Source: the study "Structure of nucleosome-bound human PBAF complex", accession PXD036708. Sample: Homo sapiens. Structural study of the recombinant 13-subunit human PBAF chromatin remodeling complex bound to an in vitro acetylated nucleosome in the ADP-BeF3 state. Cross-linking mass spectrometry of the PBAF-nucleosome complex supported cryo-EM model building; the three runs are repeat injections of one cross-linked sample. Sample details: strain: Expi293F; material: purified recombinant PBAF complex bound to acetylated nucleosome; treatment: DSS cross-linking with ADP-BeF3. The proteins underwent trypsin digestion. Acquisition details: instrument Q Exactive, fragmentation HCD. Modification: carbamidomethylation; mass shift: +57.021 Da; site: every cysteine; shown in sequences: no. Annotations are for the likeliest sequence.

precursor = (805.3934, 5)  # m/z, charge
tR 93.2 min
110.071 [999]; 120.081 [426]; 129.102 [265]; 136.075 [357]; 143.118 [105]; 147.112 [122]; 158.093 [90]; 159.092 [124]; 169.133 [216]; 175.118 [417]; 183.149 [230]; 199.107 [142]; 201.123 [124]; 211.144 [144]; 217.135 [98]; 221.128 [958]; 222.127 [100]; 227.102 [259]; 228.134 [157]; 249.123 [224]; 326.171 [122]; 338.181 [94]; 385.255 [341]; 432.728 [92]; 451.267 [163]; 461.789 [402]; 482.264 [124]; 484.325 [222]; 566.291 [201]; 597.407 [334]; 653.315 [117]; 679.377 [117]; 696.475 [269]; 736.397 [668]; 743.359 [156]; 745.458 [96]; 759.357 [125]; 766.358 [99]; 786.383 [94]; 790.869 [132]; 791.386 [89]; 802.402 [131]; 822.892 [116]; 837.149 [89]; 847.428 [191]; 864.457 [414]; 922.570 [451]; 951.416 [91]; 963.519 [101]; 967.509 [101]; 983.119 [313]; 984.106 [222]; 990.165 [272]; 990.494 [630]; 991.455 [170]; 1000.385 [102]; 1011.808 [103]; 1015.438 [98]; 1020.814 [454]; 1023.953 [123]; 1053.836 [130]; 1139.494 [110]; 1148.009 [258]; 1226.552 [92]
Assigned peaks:
ion	m/z
y1	175.118
y2	338.181
y3	451.267
y4	566.291
y5	679.377
y6	736.397
y7	864.457
y7^2+	432.728
y8	963.519
y8^2+	482.264
b5	653.315
b18^2+	1139.494
b25^3+	983.119
b26^3+	1020.814
b27^3+	1053.836
y1-17	158.093
y7-17	847.428
int GGI	228.134
immonium H	110.071
immonium F	120.081
immonium Y	136.075
Matches:
* KICNHPYMFQHIEESFSEHLGFTGGIVQGLDLYR, 0.90
Modified residues: only the fixed ones
Molecular formula: C182H268N48O52S2
Error: +1.6 ppm
Explained intensity: 40%
Backbone bonds with an ion: 11 of 33
Protein: SWI/SNF-related matrix-associated actin-dependent regulator of chromatin subfamily A member 4 (SMARCA4, P51532)
Species: Homo sapiens
Neutral mass: 4021.931 Da
Order not shown by the fragments: K1-H5, P6-E18, H19-G25